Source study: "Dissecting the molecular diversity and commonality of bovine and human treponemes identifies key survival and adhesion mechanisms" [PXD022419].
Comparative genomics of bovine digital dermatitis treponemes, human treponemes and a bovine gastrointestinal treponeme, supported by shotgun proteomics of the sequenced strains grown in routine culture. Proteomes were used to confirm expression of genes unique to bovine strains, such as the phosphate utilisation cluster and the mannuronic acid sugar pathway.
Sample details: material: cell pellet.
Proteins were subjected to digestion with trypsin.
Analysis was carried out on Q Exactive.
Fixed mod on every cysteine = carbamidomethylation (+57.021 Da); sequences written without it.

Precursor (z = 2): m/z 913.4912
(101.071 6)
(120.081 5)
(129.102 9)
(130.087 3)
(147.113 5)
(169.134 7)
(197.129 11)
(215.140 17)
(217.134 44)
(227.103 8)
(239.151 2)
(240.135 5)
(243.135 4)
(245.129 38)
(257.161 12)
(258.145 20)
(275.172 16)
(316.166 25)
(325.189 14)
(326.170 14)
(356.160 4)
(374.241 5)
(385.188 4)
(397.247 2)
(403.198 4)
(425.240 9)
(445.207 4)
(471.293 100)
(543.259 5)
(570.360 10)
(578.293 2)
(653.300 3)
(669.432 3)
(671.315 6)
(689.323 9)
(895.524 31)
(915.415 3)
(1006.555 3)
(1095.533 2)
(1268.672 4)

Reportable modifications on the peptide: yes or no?
No modification to report.

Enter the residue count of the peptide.
17 residues in total.

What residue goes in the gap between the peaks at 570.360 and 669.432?
Gap 99.072: valine (V), residue mass 99.068.

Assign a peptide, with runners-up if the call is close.
EIPFASGTQPEVVPVQK - 99%

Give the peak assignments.
imm Q (101.071); imm F (120.081); y1-H2O+ (129.102); y1-NH3+ (130.087); y1+ (147.113); internal VP-CO (169.134); internal VP (197.129); a2+ (215.140); internal PF-CO (217.134); internal PE (227.103); b2+ (243.135); internal PF (245.129); y2-H2O+ (257.161); y2-NH3+ (258.145); y2+ (275.172); internal PFA (316.166); internal PVQ (325.189); internal PEV (326.170); y3+ (374.241); internal PFAS (403.198); internal PEVV (425.240); y4+ (471.293); y5+ (570.360); y6+ (669.432); y8+ (895.524); y9-NH3+ (1006.555)

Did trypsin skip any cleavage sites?
The peptide contains none.

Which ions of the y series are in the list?
y1, y2, y3, y4, y5, y6 and y8.